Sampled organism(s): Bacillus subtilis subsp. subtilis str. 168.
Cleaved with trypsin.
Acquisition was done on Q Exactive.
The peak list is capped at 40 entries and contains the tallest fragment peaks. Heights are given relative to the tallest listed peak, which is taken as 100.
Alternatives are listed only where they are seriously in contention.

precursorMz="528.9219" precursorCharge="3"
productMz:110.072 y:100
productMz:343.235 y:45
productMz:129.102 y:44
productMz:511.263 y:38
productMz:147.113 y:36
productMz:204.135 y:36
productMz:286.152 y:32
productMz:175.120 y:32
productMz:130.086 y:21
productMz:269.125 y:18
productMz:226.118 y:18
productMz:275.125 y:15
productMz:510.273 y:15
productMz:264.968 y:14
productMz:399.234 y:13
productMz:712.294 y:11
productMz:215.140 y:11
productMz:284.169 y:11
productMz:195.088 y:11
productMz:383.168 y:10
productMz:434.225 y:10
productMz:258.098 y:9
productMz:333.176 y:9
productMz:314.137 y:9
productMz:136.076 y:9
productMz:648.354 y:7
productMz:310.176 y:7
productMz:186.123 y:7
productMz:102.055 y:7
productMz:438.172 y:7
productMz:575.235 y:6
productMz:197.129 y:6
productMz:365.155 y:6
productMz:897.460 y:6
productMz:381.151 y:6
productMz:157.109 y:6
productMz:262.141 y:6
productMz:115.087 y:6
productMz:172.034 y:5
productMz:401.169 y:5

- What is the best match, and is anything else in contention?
  HHGHGGEPQTLTEGK
Estimated confidence: firm, 99%

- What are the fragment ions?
  102.06 immonium E | 110.07 immonium H | 129.10 y1-H2O | 130.09 y1-NH3 | 147.11 y1 | 186.12 y2-H2O | 204.14 y2 | 275.13 b2 | 314.14 b3-H2O | 333.18 y3 | 381.15 internal HGGE | 434.23 y4 | 648.35 y6 | 712.29 b7